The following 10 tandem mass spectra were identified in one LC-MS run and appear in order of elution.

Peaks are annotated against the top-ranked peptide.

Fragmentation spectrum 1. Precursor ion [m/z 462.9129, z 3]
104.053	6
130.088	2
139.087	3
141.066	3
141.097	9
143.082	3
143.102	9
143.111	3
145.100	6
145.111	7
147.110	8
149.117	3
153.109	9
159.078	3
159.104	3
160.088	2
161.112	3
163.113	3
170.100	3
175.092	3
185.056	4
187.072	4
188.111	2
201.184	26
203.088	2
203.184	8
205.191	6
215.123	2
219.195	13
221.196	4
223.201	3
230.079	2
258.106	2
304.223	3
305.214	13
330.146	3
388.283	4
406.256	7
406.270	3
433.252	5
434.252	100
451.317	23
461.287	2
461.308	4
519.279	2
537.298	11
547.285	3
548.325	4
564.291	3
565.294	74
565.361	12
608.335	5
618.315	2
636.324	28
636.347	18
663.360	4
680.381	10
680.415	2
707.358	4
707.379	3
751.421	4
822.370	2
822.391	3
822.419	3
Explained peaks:
mz,ion
451.317,y(1)
565.361,y(2)
680.381,y(3)
751.421,y(4)
434.252,b(1)
565.294,b(2)
636.324,b(3)
707.379,b(4)
822.391,b(5)
548.325,y(2)-NH3
663.360,y(3)-NH3
547.285,b(2)-H2O
618.315,b(3)-H2O
406.256,a(1)
537.298,a(2)
608.335,a(3)
143.082,int(AA)
187.072,int(AD)
258.106,int(AAD)
104.053,Imm-M
Candidates:
1) (+304.21)-EMAADNK(+304.21): confident, 99%

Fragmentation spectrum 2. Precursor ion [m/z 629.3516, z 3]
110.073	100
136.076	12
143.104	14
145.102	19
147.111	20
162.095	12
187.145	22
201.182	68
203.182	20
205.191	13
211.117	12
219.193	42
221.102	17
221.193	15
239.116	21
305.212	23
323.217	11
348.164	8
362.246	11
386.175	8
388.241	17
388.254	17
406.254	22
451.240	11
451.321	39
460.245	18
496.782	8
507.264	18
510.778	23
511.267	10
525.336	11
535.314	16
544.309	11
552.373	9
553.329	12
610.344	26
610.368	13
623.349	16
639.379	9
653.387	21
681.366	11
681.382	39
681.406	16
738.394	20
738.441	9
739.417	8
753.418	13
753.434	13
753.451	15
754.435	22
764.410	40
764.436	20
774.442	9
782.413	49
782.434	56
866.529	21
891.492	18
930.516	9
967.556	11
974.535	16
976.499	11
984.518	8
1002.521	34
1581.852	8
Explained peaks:
mz,ion
451.321,y(1)
552.373,y(2)
753.434,y(4)
866.529,y(5)
967.556,y(6)
406.254,b(1)
553.329,b(2)
610.344,b(3)
681.382,b(4)
782.434,b(5)
460.245,b(6) 2+
510.778,b(7) 2+
544.309,y(7)-NH3 2+
535.314,b(2)-H2O
764.436,b(5)-H2O
451.240,b(6)-H2O 2+
1002.521,b(7)-H2O
525.336,a(2)
653.387,a(4)
754.435,a(5)
623.349,parent-H2O 3+
110.073,Imm-H
305.212,cleaved tag
Candidates:
1) (+304.21)-TFGATHTINSTK(+304.21): confident, 99%

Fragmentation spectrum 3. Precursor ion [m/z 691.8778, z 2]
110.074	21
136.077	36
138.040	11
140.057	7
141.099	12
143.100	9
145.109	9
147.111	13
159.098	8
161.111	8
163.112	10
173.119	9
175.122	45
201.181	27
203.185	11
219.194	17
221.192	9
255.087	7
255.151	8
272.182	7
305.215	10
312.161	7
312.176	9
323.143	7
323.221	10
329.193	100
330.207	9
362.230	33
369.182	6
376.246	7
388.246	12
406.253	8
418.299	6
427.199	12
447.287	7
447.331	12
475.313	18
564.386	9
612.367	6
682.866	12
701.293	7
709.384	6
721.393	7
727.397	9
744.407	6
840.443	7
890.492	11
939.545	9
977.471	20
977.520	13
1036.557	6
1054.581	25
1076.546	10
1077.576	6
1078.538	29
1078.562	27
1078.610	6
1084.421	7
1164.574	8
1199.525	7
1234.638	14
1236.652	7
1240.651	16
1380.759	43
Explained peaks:
mz,ion
175.122,y(1)
329.193,y(3)
890.492,y(8)
977.520,y(9)
406.253,b(1)
727.397,b(4)
939.545,b(6)
1054.581,b(7)
255.151,y(2)-NH3
312.161,y(3)-NH3
427.199,y(4)-NH3
709.384,b(4)-H2O
1036.557,b(7)-H2O
612.367,a(3)
682.866,parent-H2O 2+
305.215,cleaved tag
Candidates:
1) (+304.21)-TSFSLVDGPR: confident, 98%

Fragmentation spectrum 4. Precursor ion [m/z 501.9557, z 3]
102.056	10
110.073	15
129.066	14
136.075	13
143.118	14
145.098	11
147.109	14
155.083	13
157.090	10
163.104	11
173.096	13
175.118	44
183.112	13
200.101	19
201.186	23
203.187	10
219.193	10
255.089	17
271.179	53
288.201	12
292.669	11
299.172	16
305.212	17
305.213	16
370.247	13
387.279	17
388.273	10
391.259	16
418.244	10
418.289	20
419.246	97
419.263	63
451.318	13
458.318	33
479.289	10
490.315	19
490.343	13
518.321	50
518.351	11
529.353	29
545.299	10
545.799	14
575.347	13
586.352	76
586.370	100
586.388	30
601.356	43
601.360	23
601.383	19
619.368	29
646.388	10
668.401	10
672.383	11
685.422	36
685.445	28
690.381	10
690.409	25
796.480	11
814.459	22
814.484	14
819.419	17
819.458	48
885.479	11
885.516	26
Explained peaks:
mz,ion
175.118,y(1)
288.201,y(2)
387.279,y(3)
529.353,y(5)
586.370,y(6)
685.445,y(7)
814.484,y(8)
885.516,y(9)
419.263,b(1)
518.321,b(2)
619.368,b(3)
690.409,b(4)
819.458,b(5)
271.179,y(2)-NH3
370.247,y(3)-NH3
668.401,y(7)-NH3
796.480,y(8)-H2O
601.360,b(3)-H2O
391.259,a(1)
129.066,int(GA)
299.172,int(VGAA)
102.056,Imm-E
305.213,cleaved tag
Candidates:
1) (+304.21)-NVTAEVGAAVLR: confident, 99%

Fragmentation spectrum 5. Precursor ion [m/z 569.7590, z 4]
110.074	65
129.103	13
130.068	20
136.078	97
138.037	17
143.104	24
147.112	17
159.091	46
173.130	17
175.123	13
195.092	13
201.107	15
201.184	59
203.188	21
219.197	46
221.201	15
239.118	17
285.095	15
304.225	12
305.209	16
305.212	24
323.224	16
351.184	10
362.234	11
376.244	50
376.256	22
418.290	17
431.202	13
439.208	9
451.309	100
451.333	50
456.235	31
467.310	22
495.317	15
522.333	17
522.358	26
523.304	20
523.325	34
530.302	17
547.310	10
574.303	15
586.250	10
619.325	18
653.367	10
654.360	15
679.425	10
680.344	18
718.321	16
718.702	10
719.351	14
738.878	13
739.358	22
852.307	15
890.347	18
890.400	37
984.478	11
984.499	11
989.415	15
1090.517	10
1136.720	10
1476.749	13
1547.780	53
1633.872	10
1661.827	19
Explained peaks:
mz,ion
456.235,y(4)
718.321,y(6)
376.244,b(1)
523.325,b(2)
654.360,b(3)
439.208,y(4)-NH3
495.317,a(2)
110.074,Imm-H
159.091,Imm-W
305.212,cleaved tag
Candidates:
1) (+304.21)-AFMWDSGSTVGDFDGHSR: fairly confident, 90%

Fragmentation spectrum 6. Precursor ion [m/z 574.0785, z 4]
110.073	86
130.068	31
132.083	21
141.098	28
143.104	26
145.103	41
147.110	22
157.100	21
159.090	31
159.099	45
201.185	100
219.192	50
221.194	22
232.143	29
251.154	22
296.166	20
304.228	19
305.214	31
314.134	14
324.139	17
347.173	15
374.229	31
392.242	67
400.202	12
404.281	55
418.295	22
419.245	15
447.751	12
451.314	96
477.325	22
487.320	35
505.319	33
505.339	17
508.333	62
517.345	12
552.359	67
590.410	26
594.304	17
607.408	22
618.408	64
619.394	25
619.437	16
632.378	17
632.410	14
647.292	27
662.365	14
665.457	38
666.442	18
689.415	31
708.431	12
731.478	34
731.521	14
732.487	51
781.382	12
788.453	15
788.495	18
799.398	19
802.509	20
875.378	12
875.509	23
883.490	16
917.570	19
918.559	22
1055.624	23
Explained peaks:
mz,ion
451.314,y(1)
508.333,y(2)
607.408,y(3)
404.281,b(1)
689.415,b(4)
788.495,b(5)
875.509,b(6)
305.214,cleaved tag
Candidates:
1) (+304.21)-VIDGVSPSELQASVVGK(+304.21): fairly confident, 90%

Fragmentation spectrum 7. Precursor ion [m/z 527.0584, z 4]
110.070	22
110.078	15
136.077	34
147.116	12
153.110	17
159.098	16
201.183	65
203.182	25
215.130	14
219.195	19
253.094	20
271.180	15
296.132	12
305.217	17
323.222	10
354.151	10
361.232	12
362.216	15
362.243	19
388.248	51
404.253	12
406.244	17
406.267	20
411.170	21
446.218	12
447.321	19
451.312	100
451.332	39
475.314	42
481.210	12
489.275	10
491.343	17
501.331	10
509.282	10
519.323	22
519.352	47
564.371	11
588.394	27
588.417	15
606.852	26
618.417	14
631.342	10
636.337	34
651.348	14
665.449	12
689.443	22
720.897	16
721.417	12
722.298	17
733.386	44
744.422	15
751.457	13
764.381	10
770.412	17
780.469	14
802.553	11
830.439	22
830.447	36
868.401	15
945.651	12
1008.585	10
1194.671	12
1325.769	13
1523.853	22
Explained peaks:
mz,ion
451.312,y(1)
665.449,y(3)
780.469,y(4)
1008.585,y(6)
744.422,y(11) 2+
406.267,b(1)
519.352,b(2)
618.417,b(3)
689.443,b(4)
606.852,b(9) 2+
1325.769,b(10)
720.897,b(11) 2+
501.331,b(2)-H2O
1194.671,b(9)-H2O
1523.853,b(12)-H2O
491.343,a(2)
296.132,int(GTH)
110.070,Imm-H
Candidates:
1) (+304.21)-TLVAIGTHDLDTLK(+304.21): confident, 99%

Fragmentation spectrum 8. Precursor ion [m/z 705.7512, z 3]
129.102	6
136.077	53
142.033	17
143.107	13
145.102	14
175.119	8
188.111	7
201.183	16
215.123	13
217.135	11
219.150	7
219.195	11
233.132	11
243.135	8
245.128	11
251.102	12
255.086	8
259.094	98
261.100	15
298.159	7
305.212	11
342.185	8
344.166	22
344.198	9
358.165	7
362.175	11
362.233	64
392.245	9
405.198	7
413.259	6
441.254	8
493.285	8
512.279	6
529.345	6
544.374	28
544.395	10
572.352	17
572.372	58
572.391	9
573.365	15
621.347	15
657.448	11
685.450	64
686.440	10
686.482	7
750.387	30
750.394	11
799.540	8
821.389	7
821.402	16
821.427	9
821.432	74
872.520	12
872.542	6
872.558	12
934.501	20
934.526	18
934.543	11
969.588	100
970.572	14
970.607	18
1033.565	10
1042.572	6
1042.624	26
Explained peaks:
mz,ion
175.119,y(1)
529.345,y(5)
872.542,y(8)
969.588,y(9)
392.245,b(1)
493.285,b(2)
621.347,b(3)
750.394,b(4)
821.432,b(5)
934.526,b(6)
344.198,int(PFV)
305.212,cleaved tag
Candidates:
1) (+304.21)-STQEAIVLPPFVALAVR: confident, 99%

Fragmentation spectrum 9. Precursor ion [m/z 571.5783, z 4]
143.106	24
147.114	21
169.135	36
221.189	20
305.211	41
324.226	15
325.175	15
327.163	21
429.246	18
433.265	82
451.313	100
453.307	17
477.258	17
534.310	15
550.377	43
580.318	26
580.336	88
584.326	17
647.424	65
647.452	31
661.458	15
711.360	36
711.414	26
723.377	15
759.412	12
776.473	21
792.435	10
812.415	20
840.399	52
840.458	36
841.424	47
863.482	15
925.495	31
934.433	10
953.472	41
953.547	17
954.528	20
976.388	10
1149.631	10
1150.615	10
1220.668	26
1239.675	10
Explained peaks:
mz,ion
451.313,y(1)
550.377,y(2)
647.452,y(3)
324.226,y(3) 2+
776.473,y(4)
433.265,b(1)
580.336,b(2)
711.360,b(3)
840.399,b(4)
1149.631,b(7)-H2O
1150.615,b(7)-NH3
1220.668,b(8)-H2O
812.415,a(4)
305.211,cleaved tag
Candidates:
1) (+304.21)-QFMEILTALGVEPVK(+304.21): fairly confident, 90%

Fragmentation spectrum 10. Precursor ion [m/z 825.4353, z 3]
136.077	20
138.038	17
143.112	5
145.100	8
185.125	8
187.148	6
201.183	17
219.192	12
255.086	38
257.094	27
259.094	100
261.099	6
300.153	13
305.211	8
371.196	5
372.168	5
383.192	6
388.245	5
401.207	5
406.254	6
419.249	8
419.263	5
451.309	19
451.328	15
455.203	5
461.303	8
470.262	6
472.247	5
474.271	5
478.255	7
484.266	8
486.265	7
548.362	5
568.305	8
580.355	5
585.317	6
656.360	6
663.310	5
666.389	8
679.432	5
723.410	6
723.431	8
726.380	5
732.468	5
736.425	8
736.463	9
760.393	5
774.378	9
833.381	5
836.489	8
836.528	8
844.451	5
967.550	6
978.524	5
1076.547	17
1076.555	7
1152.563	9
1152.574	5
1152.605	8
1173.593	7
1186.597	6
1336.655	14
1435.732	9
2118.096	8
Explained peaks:
mz,ion
474.271,y(4)
1152.574,y(10)
978.524,y(17) 2+
406.254,b(1)
723.431,b(4)
836.528,b(5)
967.550,b(6)
305.211,cleaved tag
Candidates:
1) (+304.21)-TLFGLMLEIPMVHVDDLAR: fairly confident, 90%

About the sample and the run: Sample species: Arachis hypogaea. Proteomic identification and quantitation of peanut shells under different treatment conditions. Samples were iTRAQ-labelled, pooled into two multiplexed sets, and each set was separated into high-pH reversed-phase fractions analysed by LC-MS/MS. Conditions of this sample: run type: fraction series; material: shell; extract: high-pH reversed-phase peptide fraction; itraq channels: mixed treatment conditions. Proteins were cut into peptides with trypsin. The peptides were measured on TripleTOF 5600.